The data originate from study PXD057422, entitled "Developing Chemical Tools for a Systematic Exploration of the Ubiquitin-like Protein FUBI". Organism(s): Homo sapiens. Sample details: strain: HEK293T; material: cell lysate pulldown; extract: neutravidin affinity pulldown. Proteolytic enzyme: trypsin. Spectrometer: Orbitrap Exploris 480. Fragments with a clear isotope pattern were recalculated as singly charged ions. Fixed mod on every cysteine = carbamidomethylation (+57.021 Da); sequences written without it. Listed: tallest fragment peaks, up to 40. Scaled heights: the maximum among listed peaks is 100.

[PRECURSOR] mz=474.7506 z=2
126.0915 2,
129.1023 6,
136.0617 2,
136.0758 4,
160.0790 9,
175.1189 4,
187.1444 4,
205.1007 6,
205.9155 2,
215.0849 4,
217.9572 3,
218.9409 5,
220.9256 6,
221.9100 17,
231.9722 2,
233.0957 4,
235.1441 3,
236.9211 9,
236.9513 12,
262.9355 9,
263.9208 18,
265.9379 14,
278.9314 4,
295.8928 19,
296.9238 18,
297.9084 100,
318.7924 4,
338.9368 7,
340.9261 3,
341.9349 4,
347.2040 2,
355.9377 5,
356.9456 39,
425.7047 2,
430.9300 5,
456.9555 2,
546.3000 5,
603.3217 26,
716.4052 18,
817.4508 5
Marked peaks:
603.3217 y6
716.4052 y7
205.1007 a2
817.4508 y8
546.3000 y5
175.1189 y1
215.0849 b2-H2O
233.0957 b2
Possible sequences:
  MTIGAVNSR - almost certain
Molecular formula: C38H69N13O13S | Error: +0.8 ppm | Intensity explained: 17% | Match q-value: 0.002 | From protein: Avidin (AVD, P02701) | Position in protein: 42-50 | Species: Gallus gallus | Termini: one end was not made by the enzyme